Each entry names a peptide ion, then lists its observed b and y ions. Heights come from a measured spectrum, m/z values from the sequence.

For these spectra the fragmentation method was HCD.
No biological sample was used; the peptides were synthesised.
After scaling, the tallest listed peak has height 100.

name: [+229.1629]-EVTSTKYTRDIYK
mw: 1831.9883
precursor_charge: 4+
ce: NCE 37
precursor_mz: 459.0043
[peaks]
- 147.113 65 y1
- 310.176 28 y2
- 359.213 96 b1
- 458.281 100 b2
- 470.919 38 b10+++
- 479.753 40 y7++
- 543.801 20 y8++
- 559.329 36 b3
- 594.325 30 y9++
- 637.841 20 y10++
- 646.361 30 b4
- 688.364 13 y11++
- 705.875 26 b10++
- 747.409 12 b5
- 795.436 14 y6
- 958.499 27 y7

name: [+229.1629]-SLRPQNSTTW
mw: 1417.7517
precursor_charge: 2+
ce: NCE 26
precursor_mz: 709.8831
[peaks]
- 205.097 20 y1
- 306.145 33 y2
- 317.202 7 b1
- 406.253 4 b5++
- 407.193 3 y3
- 430.286 6 b2
- 463.274 7 b6++
- 506.790 10 b7++
- 557.314 35 b8++
- 586.387 19 b3
- 607.838 100 b9++
- 811.499 3 b5
- 833.379 15 y7
- 989.480 4 y8
- 1012.574 4 b7
- 1102.564 6 y9
- 1113.621 11 b8
- 1214.669 10 b9

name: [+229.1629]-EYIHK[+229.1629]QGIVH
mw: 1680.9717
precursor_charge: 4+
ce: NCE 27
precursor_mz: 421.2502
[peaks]
- 156.077 100 y1
- 255.145 17 y2
- 349.880 22 y7+++
- 359.213 15 b1
- 377.231 34 b5+++
- 386.713 31 b4++
- 419.917 34 b6+++
- 425.251 12 y4
- 438.924 86 b7+++
- 441.929 7 y9+++
- 455.787 49 y6++
- 476.619 97 b8+++
- 509.641 97 b9+++
- 522.276 37 b2
- 524.317 39 y7++
- 553.309 7 y5
- 565.342 12 b5++
- 635.360 66 b3
- 657.882 6 b7++
- 714.424 7 b8++

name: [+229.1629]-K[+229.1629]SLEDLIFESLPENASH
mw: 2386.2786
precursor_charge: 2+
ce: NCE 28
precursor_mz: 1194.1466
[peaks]
- 156.077 14 y1
- 243.109 13 y2
- 314.146 8 y3
- 428.189 13 y4
- 557.231 3 y5
- 587.428 8 b1
- 654.284 100 y6
- 674.460 3 b2
- 767.368 6 y7
- 787.544 2 b3
- 810.966 10 b10++
- 854.400 13 y8
- 867.508 8 b11++
- 916.587 6 b4
- 980.556 2 b13++
- 983.443 6 y9
- 1031.614 22 b5
- 1037.577 4 b14++
- 1073.096 11 b15++
- 1116.612 16 b16++
- 1130.511 9 y10
- 1144.698 8 b6
- 1243.595 3 y11
- 1257.782 17 b7
- 1356.679 5 y12
- 1404.850 6 b8
- 1533.893 8 b9
- 1620.925 4 b10
- 1734.009 9 b11

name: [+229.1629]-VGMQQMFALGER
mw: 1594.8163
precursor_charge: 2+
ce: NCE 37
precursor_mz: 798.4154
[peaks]
- 175.119 100 y1
- 304.162 12 y2
- 329.239 42 b1
- 361.183 12 y3
- 386.260 25 b2
- 474.267 9 y4
- 517.301 25 b3
- 545.304 12 y5
- 645.359 23 b4
- 692.373 18 y6
- 773.418 48 b5
- 823.413 16 y7
- 904.458 38 b6
- 951.472 13 y8
- 1051.527 21 b7
- 1079.530 13 y9
- 1122.564 27 b8
- 1210.571 7 y10
- 1235.648 10 b9
- 1267.592 62 y11
- 1292.669 5 b10
- 1421.712 19 b11

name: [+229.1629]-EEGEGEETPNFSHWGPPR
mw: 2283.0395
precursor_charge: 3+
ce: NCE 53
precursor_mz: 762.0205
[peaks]
- 175.119 51 y1
- 272.172 21 y2
- 359.213 100 b1
- 369.224 30 y3
- 426.246 70 y4
- 488.255 78 b2
- 545.277 71 b3
- 612.325 34 y5
- 674.319 79 b4
- 731.341 70 b5
- 749.384 9 y6
- 836.416 9 y7
- 860.383 46 b6
- 983.485 3 y8
- 989.426 16 b7
- 1090.474 2 b8
- 1194.580 2 y10

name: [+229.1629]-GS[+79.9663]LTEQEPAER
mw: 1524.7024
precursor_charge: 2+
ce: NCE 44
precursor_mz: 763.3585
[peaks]
- 175.119 87 y1
- 287.192 29 b1
- 304.162 6 y2
- 375.199 3 y3
- 454.190 2 b2
- 472.251 100 y4
- 601.294 7 y5
- 729.353 14 y6
- 797.364 2 b5
- 858.395 4 y7
- 925.423 1 b6
- 959.443 6 y8
- 1072.527 5 y9

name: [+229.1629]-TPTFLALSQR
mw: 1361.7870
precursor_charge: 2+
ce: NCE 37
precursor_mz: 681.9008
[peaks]
- 175.119 34 y1
- 303.178 5 y2
- 331.218 65 b1
- 390.210 7 y3
- 503.294 7 y4
- 529.318 8 b3
- 574.331 11 y5
- 676.387 30 b4
- 687.415 10 y6
- 789.471 21 b5
- 834.483 10 y7
- 860.508 32 b6
- 935.531 10 y8
- 973.592 9 b7
- 1032.584 100 y9
- 1060.624 5 b8

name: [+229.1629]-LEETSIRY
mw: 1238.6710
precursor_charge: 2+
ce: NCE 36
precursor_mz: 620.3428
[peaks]
- 182.081 11 y1
- 338.182 7 y2
- 343.254 26 b1
- 451.266 8 y3
- 472.297 27 b2
- 529.806 35 b7++
- 601.339 40 b3
- 639.346 29 y5
- 702.387 31 b4
- 768.389 20 y6
- 789.419 100 b5
- 897.431 25 y7
- 902.503 33 b6

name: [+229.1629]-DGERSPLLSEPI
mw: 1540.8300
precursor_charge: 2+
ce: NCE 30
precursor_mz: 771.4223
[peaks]
- 132.102 4 y1
- 229.155 80 y2
- 345.197 11 b1
- 358.197 1 y3
- 492.769 6 b7++
- 531.261 3 b3
- 549.311 13 b8++
- 592.827 14 b9++
- 657.349 100 b10++
- 687.362 4 b4
- 705.875 18 b11++
- 768.450 2 y7
- 774.394 2 b5
- 855.482 1 y8
- 984.531 2 b7
- 1011.583 2 y9
- 1097.615 4 b8
- 1184.647 3 b9
- 1197.647 4 y11
- 1313.690 19 b10

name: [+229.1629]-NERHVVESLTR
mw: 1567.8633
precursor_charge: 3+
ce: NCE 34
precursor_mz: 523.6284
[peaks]
- 175.119 100 y1
- 315.182 67 b3++
- 470.764 50 y8++
- 473.256 33 b2
- 476.283 33 y4
- 482.780 17 b6++
- 547.301 50 b7++
- 548.815 50 y9++
- 590.817 67 b8++
- 605.325 33 y5
- 629.357 17 b3
- 647.359 67 b9++
- 697.883 67 b10++
- 704.394 67 y6
- 803.462 33 y7
- 940.521 33 y8

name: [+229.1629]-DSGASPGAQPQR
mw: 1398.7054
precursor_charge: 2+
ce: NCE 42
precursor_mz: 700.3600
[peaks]
- 175.119 87 y1
- 345.197 81 b1
- 400.230 40 y3
- 432.229 29 b2
- 489.251 26 b3
- 560.288 58 b4
- 647.320 100 b5
- 753.400 40 y7
- 801.394 42 b7
- 840.432 27 y8
- 872.431 57 b8
- 968.491 24 y10
- 1000.490 39 b9
- 1055.523 87 y11

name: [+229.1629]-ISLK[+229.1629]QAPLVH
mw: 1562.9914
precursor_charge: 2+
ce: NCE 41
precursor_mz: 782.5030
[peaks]
- 156.077 100 y1
- 255.145 18 y2
- 343.254 17 b1
- 368.229 2 y3
- 430.286 17 b2
- 465.282 7 y4
- 514.847 45 b5++
- 543.370 9 b3
- 550.366 60 b6++
- 598.892 13 b7++
- 655.434 17 b8++
- 704.968 2 b9++
- 900.628 11 b4
- 1028.687 11 b5
- 1099.724 7 b6
- 1196.777 1 b7
- 1309.861 2 b8